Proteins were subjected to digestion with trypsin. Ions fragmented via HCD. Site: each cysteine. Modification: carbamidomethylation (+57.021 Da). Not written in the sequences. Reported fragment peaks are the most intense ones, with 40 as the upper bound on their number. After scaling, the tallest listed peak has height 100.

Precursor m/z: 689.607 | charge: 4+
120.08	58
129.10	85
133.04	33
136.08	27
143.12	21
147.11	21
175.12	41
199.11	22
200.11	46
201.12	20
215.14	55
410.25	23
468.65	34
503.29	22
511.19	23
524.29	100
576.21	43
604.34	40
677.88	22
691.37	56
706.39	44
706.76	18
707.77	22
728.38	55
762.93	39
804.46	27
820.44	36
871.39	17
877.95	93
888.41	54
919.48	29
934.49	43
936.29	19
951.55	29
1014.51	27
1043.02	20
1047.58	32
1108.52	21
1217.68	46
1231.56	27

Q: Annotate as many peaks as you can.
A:
m/z 175.12: y1+ +R
m/z 503.29: y4+ +QLS
m/z 604.34: y5+ +T
m/z 691.37: y6+ +S
m/z 804.46: y7+ +L
m/z 919.48: y8+ +D
m/z 1047.58: y9+ +K
m/z 1217.68: y11+ +GI
m/z 677.88: y12++ +H
m/z 706.39: y13++ +G
m/z 762.93: y14++ +I
m/z 820.44: y15++ +D
m/z 877.95: y16++ +D
m/z 934.49: y17++ +L
m/z 1014.51: y18++ +C
m/z 1043.02: y19++ +G
m/z 200.11: b1+ +[Carbamyl]-R
m/z 410.25: b3+ +PL
m/z 524.29: b4+ +N
m/z 728.38: b6+ +FG
m/z 888.41: b7+ +C
m/z 1231.56: b10+ +LDD
m/z 871.39: b7-NH3+
m/z 201.12: internal LS
m/z 120.08: imm. F
m/z 133.04: imm. C(cam)

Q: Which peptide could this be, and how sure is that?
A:
1) [Carbamyl]-RPLNFGCLDDIGHGIKDLSTQLSR (99%)

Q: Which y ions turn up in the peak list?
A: y1, y4, y5, y6, y7, y8, y9, y11, y12, y13, y14, y15, y16, y17, y18 and y19.

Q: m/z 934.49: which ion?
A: The signal at m/z 934.49 corresponds to y17++, namely the last 17 residues (LDDIGHGIKDLSTQLSR), charge 2+.

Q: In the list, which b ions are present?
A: b1, b3, b4, b6, b7 and b10.

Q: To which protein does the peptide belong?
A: ABI gene family member 3 (ABI3, Q9P2A4), residues 139 to 162.